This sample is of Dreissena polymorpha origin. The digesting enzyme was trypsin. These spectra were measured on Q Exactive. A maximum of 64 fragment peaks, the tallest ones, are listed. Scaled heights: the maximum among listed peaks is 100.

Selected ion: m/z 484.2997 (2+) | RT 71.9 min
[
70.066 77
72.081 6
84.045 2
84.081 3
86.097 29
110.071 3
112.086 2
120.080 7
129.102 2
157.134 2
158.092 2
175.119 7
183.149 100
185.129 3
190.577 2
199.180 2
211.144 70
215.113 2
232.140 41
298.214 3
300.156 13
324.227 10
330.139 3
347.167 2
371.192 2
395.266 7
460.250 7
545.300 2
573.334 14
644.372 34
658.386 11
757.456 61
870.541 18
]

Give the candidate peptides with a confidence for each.
  PLIALLDGR (high)

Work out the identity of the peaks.
70.066  P immonium
86.097  L/I immonium
112.086  R-NH3 immonium
157.134  internal IA-CO
158.092  y1-NH3
175.119  y1
183.149  a2
185.129  internal IA
211.144  b2
215.113  y2-NH3
232.140  y2
298.214  internal LIA
324.227  b3
330.139  y3-NH3
347.167  y3
395.266  b4
460.250  y4
573.334  y5
644.372  y6
757.456  y7
870.541  y8

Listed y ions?
y1, y2, y3, y4, y5, y6, y7 and y8.